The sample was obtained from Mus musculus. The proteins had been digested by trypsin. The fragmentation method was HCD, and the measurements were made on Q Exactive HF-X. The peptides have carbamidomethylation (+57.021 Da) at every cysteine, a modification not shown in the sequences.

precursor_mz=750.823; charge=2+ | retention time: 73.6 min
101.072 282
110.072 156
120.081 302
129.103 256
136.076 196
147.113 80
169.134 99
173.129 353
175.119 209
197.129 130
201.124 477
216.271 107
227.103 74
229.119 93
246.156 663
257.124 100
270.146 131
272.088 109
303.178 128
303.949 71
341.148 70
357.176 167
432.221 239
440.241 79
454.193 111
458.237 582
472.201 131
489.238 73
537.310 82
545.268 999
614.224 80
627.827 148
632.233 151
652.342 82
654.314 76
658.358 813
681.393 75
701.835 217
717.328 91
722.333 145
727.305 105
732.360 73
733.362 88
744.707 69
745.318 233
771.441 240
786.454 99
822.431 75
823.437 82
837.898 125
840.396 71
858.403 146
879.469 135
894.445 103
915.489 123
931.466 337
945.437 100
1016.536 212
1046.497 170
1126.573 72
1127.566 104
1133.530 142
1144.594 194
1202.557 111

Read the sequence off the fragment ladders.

The precursor is at m/z 750.823, its charge is 2+, and its neutral mass is 1499.631 Da.

y series, C-terminal end first, starting from the mass of water plus a proton (19.018):
y1 175.119: +156.101 = R
y2 246.156: +71.037 = A
y4 458.237: +212.081 = perhaps D + P (order unknown)
y5 545.268: +87.031 = S
y6 658.358: +113.090 = L/I
y7 771.441: +113.083 = L/I
y8 931.466: +160.025 = C(+57.02)
y9 1046.497: +115.031 = D
y10 1133.530: +87.033 = S
Mass difference, last y ion to MH+: 367.11 = residues not identified by this step

Partial sequence: [gap 367.11]SDCLLS[gap 212.081]AR. Leu and Ile weigh the same, so both are written L.

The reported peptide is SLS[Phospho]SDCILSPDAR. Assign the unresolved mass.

Gap 367.11 -> SLS[Phospho] (367.114)
Gap 212.081 -> PD (212.080)
The peptide's calculated mass is 1499.633 Da.

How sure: 0.95
Explained peaks: a2 (173.129), y1 (175.119), b2 (201.124), y2 (246.156), b3-H3PO4 (270.146), b4-H3PO4 (357.176), y4 (458.237), b5-H3PO4 (472.201), y5 (545.268), b6-H3PO4 (632.233), y6 (658.358), parent-H3PO4^2 (701.835), b7-H3PO4 (745.318), y7 (771.441), b8-H3PO4 (858.403), y8 (931.466), b9-H3PO4 (945.437), y9 (1046.497), y10 (1133.530), y11-H3PO4 (1202.557)